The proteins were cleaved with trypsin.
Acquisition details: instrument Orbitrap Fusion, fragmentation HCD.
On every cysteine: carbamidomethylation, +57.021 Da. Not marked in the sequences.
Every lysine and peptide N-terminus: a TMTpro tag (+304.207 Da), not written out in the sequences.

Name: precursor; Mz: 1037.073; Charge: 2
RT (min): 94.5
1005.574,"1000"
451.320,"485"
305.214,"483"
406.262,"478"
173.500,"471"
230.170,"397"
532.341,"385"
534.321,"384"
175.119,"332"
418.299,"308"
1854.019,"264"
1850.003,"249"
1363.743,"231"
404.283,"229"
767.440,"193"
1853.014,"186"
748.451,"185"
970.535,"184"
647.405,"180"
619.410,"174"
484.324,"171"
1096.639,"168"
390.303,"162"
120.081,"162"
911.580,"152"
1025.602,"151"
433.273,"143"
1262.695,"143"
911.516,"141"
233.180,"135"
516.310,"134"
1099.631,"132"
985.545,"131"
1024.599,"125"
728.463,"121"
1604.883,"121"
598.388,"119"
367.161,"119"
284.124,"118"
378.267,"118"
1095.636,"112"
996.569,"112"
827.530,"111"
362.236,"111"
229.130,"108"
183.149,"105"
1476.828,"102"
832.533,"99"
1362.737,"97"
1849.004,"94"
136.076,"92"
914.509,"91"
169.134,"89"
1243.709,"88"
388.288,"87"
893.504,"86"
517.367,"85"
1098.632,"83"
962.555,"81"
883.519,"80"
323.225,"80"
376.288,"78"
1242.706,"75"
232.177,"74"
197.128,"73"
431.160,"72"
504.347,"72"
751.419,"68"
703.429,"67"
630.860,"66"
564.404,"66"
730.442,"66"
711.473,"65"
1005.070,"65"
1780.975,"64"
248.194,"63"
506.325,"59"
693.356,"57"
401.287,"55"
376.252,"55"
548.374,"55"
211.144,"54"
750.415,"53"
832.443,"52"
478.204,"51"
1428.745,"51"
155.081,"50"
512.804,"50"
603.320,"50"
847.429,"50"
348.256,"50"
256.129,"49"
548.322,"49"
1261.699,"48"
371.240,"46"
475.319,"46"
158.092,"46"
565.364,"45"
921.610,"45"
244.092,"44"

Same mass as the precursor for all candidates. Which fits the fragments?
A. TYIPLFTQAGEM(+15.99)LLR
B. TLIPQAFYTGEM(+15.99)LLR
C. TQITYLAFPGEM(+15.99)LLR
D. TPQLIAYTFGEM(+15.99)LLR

C

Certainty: 99%
Peak assignments: 120.08 is imm(F); 136.08 is imm(Y); 158.09 is y1-NH3; 175.12 is y1; 284.12 is PGE internal; 305.21 is tag ion; 378.27 is a1; 401.29 is y3; 406.26 is b1; 431.16 is PGEM(+15.99) internal; 484.32 is y4-CH4SO; 506.33 is a2; 516.31 is b2-H2O; 534.32 is b2; 548.32 is y4; 619.41 is a3; 647.41 is b3; 730.44 is b4-H2O; 748.45 is b4; 767.44 is y7-CH4SO; 883.52 is a5; 893.50 is b5-H2O; 911.52 is b5; 914.51 is y8-CH4SO; 985.55 is y9-CH4SO; 1005.07 is p-CH4SO++; 1024.60 is b6; 1025.60 is b6 isotope; 1095.64 is b7; 1098.63 is y10-CH4SO; 1242.71 is b8; 1243.71 is b8 isotope; 1261.70 is y11-CH4SO; 1362.74 is y12-CH4SO